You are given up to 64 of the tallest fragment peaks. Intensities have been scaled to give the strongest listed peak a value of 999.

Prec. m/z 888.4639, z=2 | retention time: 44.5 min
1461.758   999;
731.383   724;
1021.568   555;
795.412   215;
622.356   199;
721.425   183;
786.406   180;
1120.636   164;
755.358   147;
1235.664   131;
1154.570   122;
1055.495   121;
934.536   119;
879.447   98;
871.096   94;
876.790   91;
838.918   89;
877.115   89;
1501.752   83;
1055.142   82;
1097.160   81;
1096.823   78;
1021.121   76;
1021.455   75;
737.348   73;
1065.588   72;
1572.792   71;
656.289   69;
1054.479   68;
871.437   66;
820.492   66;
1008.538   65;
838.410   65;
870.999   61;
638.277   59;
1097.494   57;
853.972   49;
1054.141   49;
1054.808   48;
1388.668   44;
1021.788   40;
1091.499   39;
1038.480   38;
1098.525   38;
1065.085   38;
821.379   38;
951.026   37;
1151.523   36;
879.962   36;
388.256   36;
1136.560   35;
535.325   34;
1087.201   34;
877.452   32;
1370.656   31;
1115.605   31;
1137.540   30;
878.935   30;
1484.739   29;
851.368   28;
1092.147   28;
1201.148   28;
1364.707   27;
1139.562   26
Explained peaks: 388.26: y4; 535.33: y5; 622.36: y6; 721.43: y7; 820.49: y8; 934.54: y9; 1021.57: y10; 1120.64: y11; 1235.66: y12; 1364.71: y13; 1461.76: y14; 731.38: y14++; 795.41: y15++; 656.29: b6; 755.36: b7; 1055.50: b10; 1154.57: b11; 1388.67: b13; 1501.75: b14; 1572.79: b15; 786.41: y15-H2O++; 638.28: b6-H2O; 737.35: b7-H2O; 1038.48: b10-NH3; 1136.56: b11-H2O; 1137.54: b11-NH3; 1370.66: b13-H2O; 1484.74: b14-NH3
ID: VSQPEDVSNVVSFLAGK
Conf.: secure
Elemental formula: C78H126N20O27 | Calculated monoisotopic mass: 1774.9101 Da | Matched intensity: 70% | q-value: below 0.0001 | Measured neutral mass: 1774.913 Da

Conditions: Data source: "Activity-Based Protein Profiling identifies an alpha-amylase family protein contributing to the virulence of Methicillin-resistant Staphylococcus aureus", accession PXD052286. The sample derives from Staphylococcus aureus. Recorded for this sample: strain: USA300 JE2; material: cells; medium: tryptic soy agar with 100 mM MgCl2; time: 24 h growth; extract: streptavidin enrichment of probe-labelled proteins. Protease used: trypsin. Note that the data were acquired on LTQ Orbitrap with CID fragmentation.